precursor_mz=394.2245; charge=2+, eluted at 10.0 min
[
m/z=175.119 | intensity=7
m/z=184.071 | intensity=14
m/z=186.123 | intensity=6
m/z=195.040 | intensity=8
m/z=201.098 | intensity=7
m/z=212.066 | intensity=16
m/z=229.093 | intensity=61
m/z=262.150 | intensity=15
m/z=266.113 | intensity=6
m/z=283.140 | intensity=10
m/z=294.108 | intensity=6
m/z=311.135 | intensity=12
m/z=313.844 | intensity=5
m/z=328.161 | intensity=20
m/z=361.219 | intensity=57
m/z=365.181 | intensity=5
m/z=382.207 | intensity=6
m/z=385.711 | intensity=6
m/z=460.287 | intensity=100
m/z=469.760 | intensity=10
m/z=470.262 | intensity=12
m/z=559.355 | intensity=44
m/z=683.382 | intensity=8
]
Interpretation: NNVVVSR
Match probability: 0.99
Competing matches: none
Modified residues: none | Chemical formula: C32H58N12O11 | Calculated monoisotopic mass: 786.4348 Da | Error: -0.4 ppm | Share of listed intensity explained: 78% | Cleavages seen: 5 of 6 | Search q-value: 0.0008 | Protein: Small ribosomal subunit protein bS1 (rpsA, P0AG69) | Location: 164-170 | Protein's organism: Escherichia coli | Observed mass: 786.434 Da
Ion assignments: 175.119 (y1); 201.098 (a2); 212.066 (b2-NH3); 229.093 (b2); 262.150 (y2); 311.135 (b3-NH3); 328.161 (b3); 361.219 (y3); 385.711 (p-NH3^2); 460.287 (y4); 559.355 (y5)

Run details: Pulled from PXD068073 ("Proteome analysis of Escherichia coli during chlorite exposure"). The sample was taken from Escherichia coli. The protease used was trypsin. The data come from Orbitrap Astral.